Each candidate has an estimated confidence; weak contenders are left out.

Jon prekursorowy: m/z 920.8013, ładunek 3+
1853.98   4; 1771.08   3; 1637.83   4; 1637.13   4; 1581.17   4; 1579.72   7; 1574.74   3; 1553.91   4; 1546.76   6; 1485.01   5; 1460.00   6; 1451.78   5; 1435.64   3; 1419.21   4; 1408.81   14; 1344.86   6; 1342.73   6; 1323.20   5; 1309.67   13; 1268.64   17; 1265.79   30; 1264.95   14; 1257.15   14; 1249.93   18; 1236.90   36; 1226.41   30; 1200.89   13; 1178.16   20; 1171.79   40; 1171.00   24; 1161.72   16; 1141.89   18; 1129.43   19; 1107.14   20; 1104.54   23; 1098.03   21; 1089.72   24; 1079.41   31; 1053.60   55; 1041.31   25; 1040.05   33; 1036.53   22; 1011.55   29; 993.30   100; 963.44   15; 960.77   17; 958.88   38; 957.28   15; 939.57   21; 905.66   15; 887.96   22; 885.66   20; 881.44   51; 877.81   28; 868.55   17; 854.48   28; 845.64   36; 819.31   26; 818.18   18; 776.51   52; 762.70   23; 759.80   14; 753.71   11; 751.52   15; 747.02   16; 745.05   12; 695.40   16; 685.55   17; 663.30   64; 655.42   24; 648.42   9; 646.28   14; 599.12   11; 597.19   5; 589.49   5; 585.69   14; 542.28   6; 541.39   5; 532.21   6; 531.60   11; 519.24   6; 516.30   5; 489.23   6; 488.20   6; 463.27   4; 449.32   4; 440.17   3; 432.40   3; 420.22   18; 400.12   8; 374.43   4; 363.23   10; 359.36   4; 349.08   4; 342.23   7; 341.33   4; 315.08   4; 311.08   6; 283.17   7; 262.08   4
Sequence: TLIENAAKEPEIVDLANYINEMGGR
Certainty: 0.99
Formula: C119H194N32O41S | Error: +0.8 ppm | Share of listed intensity explained: 44% | Backbone bonds with an ion: 12 of 24 | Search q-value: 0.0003 | Protein match: UDP-N-acetylglucosamine 1-carboxyvinyltransferase 1 (murA1, Q931H5) | Taxon: Staphylococcus aureus | Neutral mass: 2759.382 Da | Order not shown by the fragments: T1-K8, E9-E11, N20-E21, G23-R25
What each peak is: b18^2 = 993.30, y6 = 663.30, y9 = 1053.60, y7 = 776.51, y24-18^3 = 881.44, b22^2 = 1236.90, b16-18^2 = 845.64, b16^2 = 854.48, b15^2 = 819.31, b21^2 = 1171.00, b12^2 = 655.42, b14^2 = 762.70, y9-17 = 1036.53, y8 = 939.57, y4 = 420.22, y17^2 = 960.77, a7 = 685.55, b7-18 = 695.40, y6-17 or b12-18^2 = 646.28, y23-18^2 or b23^2 = 1264.95, b13 = 1408.81, b12 = 1309.67, b14-18^2 = 753.71, b11^2 = 599.12, y14-18 = 1546.76, y13 = 1451.78, b15 = 1637.13

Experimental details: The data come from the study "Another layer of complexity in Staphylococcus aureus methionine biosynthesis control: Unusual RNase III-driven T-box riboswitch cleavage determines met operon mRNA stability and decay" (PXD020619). Organism: Staphylococcus aureus subsp. aureus str. Newman. Recorded for this sample: strain: Newman; material: cells; medium: chemically defined medium without methionine; treatment: methionine addition after methionine deprivation; dose: 10 mM methionine. Proteins were subjected to digestion with trypsin. The fragment scans are low resolution (about ±0.5 m/z).